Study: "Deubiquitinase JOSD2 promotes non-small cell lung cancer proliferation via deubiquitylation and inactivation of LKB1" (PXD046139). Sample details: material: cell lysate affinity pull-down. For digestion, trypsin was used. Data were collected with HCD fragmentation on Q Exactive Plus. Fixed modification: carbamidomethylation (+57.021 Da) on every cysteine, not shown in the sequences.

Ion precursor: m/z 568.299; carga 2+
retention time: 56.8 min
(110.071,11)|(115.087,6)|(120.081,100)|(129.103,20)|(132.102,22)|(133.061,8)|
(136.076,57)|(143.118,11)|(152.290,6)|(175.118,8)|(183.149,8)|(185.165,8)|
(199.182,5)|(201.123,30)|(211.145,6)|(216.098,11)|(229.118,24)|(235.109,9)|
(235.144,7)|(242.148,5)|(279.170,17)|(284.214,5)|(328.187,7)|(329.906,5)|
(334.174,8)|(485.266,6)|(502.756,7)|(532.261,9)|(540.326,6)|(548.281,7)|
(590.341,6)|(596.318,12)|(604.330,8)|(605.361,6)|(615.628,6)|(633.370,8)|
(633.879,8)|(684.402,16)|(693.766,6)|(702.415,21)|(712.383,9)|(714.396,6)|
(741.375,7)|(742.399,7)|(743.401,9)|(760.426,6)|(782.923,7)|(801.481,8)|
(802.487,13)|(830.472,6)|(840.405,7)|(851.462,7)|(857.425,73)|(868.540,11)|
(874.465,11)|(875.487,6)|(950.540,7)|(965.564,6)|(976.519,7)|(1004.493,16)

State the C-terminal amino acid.
Leucine or isoleucine, symbol L/I.

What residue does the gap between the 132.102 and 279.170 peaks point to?
Gap 147.068: phenylalanine (F), residue mass 147.068.

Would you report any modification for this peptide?
No.

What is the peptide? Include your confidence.
  GGFNRPLDFI (0.99)

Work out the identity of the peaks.
120.081 imm. F, 857.425 b8, 132.102 y1, 279.170 y2, 1004.493 b9, 874.465 y7, 743.401 y6-NH3, 532.261 b5, 604.330 y5, 502.756 b9^2, 742.399 b7, 840.405 b8-NH3, 760.426 y6